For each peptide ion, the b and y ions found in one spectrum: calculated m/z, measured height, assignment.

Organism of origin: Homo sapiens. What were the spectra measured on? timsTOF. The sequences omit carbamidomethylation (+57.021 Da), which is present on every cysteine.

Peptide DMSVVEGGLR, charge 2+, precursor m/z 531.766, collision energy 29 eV
247.075 32 b2
334.107 20 b3
402.246 20 y4
433.175 26 b4
531.289 52 y5
532.244 21 b5
630.357 75 y6
729.425 17 y7
816.457 100 y8

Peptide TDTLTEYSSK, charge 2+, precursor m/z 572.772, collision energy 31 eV
217.082 68 b2
318.130 62 b3
321.177 53 y3
484.240 76 y4
532.261 92 b5
613.283 44 y5
661.304 28 b6
714.330 100 y6
827.415 93 y7
911.399 26 b8
928.462 55 y8
998.431 25 b9
1043.489 46 y9

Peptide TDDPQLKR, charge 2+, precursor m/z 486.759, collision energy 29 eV
303.214 41 y2
332.109 56 b3
416.298 33 y3
429.162 24 b4
544.357 35 y4
641.409 100 y5
756.436 27 y6
798.399 17 b7
871.463 36 y7

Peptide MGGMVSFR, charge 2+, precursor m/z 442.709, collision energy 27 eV
377.131 47 b4
409.219 30 y3
508.288 69 y4
639.328 27 y5
696.350 30 y6
753.371 100 y7

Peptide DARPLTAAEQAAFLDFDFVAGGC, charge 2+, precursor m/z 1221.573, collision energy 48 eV
364.129 28 y4
463.197 49 y5
610.265 38 y6
725.292 58 y7
725.394 40 b7
987.388 100 y9
1124.569 49 b11
1195.607 54 b12
1342.675 35 b13

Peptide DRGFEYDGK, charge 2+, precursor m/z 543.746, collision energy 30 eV
204.134 23 y2
319.161 20 y3
482.225 25 y4
605.268 39 b5
611.267 12 y5
758.336 26 y6
768.331 20 b6
815.357 29 y7
883.358 100 b7
940.380 24 b8

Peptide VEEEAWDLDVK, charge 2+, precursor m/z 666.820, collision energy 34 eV
229.118 39 b2
361.208 41 y3
558.241 51 b5
589.319 35 y5
775.398 64 y6
846.436 62 y7
859.347 35 b7
975.478 72 y8
1104.521 100 y9

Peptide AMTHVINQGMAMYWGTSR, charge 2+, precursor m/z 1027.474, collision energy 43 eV
441.191 78 b4
540.260 100 b5
606.299 22 y5
653.344 43 b6
767.387 30 b7
769.363 35 y6
895.445 39 b8
900.403 26 y7
952.467 34 b9
971.440 39 y8
1083.507 52 b10
1102.481 13 y9
1159.502 27 y10
1401.604 26 y12
1514.688 39 y13
1613.756 30 y14

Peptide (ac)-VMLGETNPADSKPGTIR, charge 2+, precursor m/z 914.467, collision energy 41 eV
386.211 40 b3
443.232 99 b4
543.325 45 y5
572.275 38 b5
671.420 26 y6
673.323 58 b6
758.452 50 y7
787.365 18 b7
944.516 100 y9
955.455 31 b9
1041.569 38 y10
1070.482 22 b10
1157.514 17 b11
1442.723 34 y14

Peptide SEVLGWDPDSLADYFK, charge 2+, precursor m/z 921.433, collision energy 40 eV
217.082 19 b2
294.181 18 y2
316.150 100 b3
429.234 69 b4
457.245 56 y3
486.256 54 b5
572.271 37 y4
643.309 24 y5
672.335 33 b6
756.393 15 y6
787.362 31 b7
843.425 14 y7
958.452 18 y8
1055.504 85 y9
1086.474 5 b10
1170.531 22 y10
1270.595 10 b12
1356.611 13 y11
1385.622 11 b13
1413.632 39 y12
1526.716 18 y13
1548.685 10 b14

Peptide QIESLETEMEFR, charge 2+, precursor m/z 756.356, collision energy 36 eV
322.187 57 y2
371.193 76 b3
451.230 68 y3
571.309 51 b5
582.270 100 y4
700.351 54 b6
711.313 34 y5
812.361 100 y6
930.441 62 b8
941.403 92 y7
1054.487 38 y8
1061.482 37 b9
1141.519 47 y9
1270.562 30 y10
1383.646 38 y11

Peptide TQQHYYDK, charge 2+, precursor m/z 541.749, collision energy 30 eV
262.140 38 y2
495.231 81 b4
588.266 100 y4
725.325 56 y5
821.358 26 b6
853.384 28 y6
936.385 44 b7
981.442 56 y7